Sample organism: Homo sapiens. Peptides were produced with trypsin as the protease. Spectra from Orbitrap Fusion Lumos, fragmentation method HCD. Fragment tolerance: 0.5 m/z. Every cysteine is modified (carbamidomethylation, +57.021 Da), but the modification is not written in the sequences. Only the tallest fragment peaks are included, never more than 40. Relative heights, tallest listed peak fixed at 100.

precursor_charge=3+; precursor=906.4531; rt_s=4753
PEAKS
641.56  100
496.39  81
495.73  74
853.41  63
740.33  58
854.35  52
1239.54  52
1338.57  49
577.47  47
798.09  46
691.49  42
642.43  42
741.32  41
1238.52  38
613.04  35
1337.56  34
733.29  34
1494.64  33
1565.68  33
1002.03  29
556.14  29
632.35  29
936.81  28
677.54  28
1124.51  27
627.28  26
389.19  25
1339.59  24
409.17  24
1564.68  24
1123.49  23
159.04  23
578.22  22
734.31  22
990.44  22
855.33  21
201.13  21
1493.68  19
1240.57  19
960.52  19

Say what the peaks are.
[(159.04, "immonium W"), (201.13, "b2+"), (389.19, "y3+"), (409.17, "b4+"), (495.73, "b9++"), (556.14, "b5+"), (577.47, "b10++"), (613.04, "b11++"), (627.28, "b6+"), (632.35, "y5+"), (641.56, "b12++"), (733.29, "y6+"), (740.33, "b7+ or b14++"), (798.09, "b15++"), (853.41, "b8+"), (936.81, "b17++"), (960.52, "y8+"), (990.44, "b9+"), (1123.49, "y9+"), (1238.52, "y10+"), (1337.56, "y11+"), (1493.68, "y13+"), (1564.68, "y14+")]

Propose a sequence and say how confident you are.
- AEAHFALIHYAGVVDYNITGWLEK [90%]

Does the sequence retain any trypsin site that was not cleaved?
Missed cleavages: none.

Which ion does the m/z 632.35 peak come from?
m/z 632.35 is assigned as y5+, that is, the last 5 residues (GWLEK), charge 1+.